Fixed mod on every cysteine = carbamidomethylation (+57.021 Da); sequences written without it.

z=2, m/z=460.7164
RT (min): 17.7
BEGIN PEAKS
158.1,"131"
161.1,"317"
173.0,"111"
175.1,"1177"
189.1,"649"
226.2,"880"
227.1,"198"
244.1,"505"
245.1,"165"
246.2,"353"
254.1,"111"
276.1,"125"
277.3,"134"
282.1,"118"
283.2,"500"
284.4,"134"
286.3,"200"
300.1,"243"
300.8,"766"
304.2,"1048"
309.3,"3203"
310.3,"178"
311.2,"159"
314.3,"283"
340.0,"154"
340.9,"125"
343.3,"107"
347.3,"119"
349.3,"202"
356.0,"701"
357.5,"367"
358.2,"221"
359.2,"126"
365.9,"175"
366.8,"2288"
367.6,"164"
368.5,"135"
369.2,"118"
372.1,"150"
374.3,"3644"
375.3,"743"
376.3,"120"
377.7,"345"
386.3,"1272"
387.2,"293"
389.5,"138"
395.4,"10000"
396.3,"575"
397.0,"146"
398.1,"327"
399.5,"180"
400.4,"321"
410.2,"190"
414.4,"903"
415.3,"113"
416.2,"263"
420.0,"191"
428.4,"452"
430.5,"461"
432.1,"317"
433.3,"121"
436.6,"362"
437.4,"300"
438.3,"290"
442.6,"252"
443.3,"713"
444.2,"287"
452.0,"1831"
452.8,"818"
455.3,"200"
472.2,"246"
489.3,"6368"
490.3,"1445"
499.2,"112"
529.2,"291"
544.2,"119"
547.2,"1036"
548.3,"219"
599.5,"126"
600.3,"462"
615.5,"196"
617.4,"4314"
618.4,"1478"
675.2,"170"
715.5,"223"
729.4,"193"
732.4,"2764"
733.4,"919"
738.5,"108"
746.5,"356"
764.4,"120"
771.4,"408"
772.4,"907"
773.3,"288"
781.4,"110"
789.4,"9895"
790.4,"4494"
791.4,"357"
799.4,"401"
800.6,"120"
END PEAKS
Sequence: MGDKDQAR
Probability: 99%
Modifications: none
Chemical formula: C35H61N13O14S
Monoisotopic mass: 919.4182 Da
Precursor mass error: +0.1 ppm
Intensity explained: 77%
Precursor neutral mass: 919.418 Da
Order not shown by the fragments: none
Marked peaks: 161.1 a2 | 175.1 y1 | 189.1 b2 | 246.2 y2 | 304.2 b3 | 309.3 y5^2 | 366.8 y6^2 | 374.3 y3 | 375.3 y3 isotope | 386.3 y7-H2O^2 | 395.4 y7^2 | 452.0 precursor-H2O^2 | 472.2 y4-NH3 | 489.3 y4 | 490.3 y4 isotope | 529.2 b5-H2O | 547.2 b5 | 548.3 b5 isotope | 600.3 y5-NH3 | 617.4 y5 | 618.4 y5 isotope | 732.4 y6 | 733.4 y6 isotope | 746.5 b7 | 771.4 y7-H2O | 772.4 y7-NH3 | 773.3 y7-NH3 isotope | 789.4 y7 | 790.4 y7 isotope

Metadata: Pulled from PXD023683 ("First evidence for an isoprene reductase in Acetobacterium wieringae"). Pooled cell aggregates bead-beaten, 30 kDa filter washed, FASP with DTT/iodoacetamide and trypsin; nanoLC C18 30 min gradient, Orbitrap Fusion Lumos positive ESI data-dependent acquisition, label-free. Conditions of this sample: organism: enrichment culture (Acetobacterium wieringae and Comamonas sp.); material: cells; medium: H2/bicarbonate minimal medium; treatment: isoprene; time: 10 days. The protease here was trypsin. Note that the data were acquired on Orbitrap Fusion Lumos with HCD fragmentation. Fragments were measured at unit resolution, so match them within 0.5 m/z.